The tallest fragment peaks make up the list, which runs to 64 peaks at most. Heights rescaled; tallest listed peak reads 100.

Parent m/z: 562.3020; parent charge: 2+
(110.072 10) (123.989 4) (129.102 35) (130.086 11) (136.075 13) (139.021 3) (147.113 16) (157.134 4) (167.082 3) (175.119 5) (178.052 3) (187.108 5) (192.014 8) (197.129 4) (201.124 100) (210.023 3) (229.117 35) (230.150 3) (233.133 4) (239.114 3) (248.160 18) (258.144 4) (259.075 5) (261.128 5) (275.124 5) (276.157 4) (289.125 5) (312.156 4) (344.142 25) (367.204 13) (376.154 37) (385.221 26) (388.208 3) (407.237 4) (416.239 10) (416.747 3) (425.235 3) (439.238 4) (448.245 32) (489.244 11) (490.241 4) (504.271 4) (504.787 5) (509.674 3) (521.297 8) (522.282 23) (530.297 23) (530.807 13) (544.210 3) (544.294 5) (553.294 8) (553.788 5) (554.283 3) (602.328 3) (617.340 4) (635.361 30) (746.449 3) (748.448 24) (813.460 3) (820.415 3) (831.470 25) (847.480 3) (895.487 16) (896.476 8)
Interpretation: DIM(+15.99)ILHHTK
Conf.: 99%
Other possibilities: none
Elemental formula: C49H82N14O14S | Calculated mass: 1122.5856 Da | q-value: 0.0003 | Protein's organism: Bacillus subtilis | Neutral mass: 1122.589 Da
Assignments:
- 201.12: a2
- 376.15: b3
- 129.10: y1-H2O
- 229.12: b2
- 448.25: y7 2+
- 635.36: y5
- 385.22: y3
- 748.45: y6
- 522.28: y4
- 248.16: y2
- 895.49: y7
- 147.11: y1
- 367.20: y3-H2O
- 130.09: y1-NH3
- 489.24: b4
- 110.07: imm. H
- 553.29: precursor-H2O 2+
- 553.79: precursor-NH3 2+
- 275.12: internal HH
- 504.79: y8 2+
- 261.13: internal IM(+15.99)
- 233.13: internal IM(+15.99)-CO
- 504.27: y4-H2O
- 312.16: b3-CH4SO
- 617.34: y5-H2O
- 439.24: y7-H2O 2+
- 239.11: internal HT
- 602.33: b5
- 388.21: internal LHH
- 230.15: y2-H2O

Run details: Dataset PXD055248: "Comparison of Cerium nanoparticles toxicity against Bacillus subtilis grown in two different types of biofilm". Sample: Bacillus subtilis. Sample details: strain: NCIB3610. The peptides result from digestion with trypsin. Measurements were performed with Q Exactive as the instrument.